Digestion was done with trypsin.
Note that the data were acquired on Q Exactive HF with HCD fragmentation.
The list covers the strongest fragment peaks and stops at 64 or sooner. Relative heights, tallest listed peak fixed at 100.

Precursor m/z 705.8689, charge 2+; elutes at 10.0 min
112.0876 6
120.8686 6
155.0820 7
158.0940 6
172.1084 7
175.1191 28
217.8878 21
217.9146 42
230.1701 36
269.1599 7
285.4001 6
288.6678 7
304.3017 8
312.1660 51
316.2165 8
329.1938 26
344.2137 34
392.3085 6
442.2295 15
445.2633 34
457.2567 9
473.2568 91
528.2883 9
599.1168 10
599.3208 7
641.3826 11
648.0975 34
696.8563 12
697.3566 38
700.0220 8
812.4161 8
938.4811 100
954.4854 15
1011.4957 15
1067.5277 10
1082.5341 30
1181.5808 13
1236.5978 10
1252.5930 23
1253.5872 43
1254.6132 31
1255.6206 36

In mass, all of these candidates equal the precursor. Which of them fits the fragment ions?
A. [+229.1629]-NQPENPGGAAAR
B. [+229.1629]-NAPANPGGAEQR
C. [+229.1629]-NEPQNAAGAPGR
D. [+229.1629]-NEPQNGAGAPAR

C

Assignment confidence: 99%
Ion assignments: {"938.4811": "y10", "473.2568": "b2", "312.1660": "y3-NH3", "697.3566": "prec-NH3^2", "230.1701": "tag ion", "344.2137": "b1", "445.2633": "a2", "1082.5341": "b9", "175.1191": "y1", "329.1938": "y3", "954.4854": "b7", "1011.4957": "b8", "696.8563": "prec-H2O^2", "1067.5277": "y11", "1236.5978": "b11", "457.2567": "y5", "528.2883": "y6", "812.4161": "b5", "316.2165": "a1", "599.3208": "y7", "155.0820": "int PG", "158.0940": "y1-NH3", "112.0876": "immonium R-NH3"}